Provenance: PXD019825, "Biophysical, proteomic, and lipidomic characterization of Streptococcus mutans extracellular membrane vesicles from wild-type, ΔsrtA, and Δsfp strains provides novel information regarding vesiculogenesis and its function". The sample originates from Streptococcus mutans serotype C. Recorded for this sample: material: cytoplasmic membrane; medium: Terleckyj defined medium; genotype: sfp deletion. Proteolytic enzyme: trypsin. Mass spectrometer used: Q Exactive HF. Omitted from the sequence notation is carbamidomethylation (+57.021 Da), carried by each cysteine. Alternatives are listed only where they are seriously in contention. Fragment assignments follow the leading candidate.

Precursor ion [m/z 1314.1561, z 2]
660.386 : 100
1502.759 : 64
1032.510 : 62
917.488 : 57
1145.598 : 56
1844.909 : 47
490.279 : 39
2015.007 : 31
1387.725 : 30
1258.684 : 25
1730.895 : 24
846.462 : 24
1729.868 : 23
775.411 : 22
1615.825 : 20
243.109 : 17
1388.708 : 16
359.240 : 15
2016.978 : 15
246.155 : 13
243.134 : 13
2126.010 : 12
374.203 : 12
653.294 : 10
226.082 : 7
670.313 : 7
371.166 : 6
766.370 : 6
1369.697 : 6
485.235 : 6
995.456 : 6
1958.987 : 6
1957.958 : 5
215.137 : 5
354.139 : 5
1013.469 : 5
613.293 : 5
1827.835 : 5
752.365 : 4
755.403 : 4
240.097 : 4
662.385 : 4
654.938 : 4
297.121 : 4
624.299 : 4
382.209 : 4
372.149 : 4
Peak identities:
246.16	y2
359.24	y3
490.28	y4
660.39	y6
775.41	y7
917.49	y9
1032.51	y10
1145.60	y11
1258.68	y12
1387.73	y13
1502.76	y14
1615.83	y15
1729.87	y16
1844.91	y17
2015.01	y19
243.13	b2
485.24	b4
613.29	b5
670.31	b6
1369.70	y13-H2O
653.29	b6-NH3
766.37	b7-NH3
215.14	a2
243.11	internal NQ
354.14	internal ENQ-H2O
371.17	internal NQQ
372.15	internal ENQ
Hits:
1) IENQQGIDNIDEIIDAADGIMIAR	99%
Modified residues: none
Chemical formula: C110H183N31O41S
Calculated monoisotopic mass: 2626.2908 Da
Error: +2.6 ppm
Share of listed intensity explained: 81%
Bond coverage: 18 of 23
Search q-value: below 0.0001
Measured neutral mass: 2626.298 Da
Stretches of unproven order: I1-E2, N3-Q4, G19-I20, A23-R24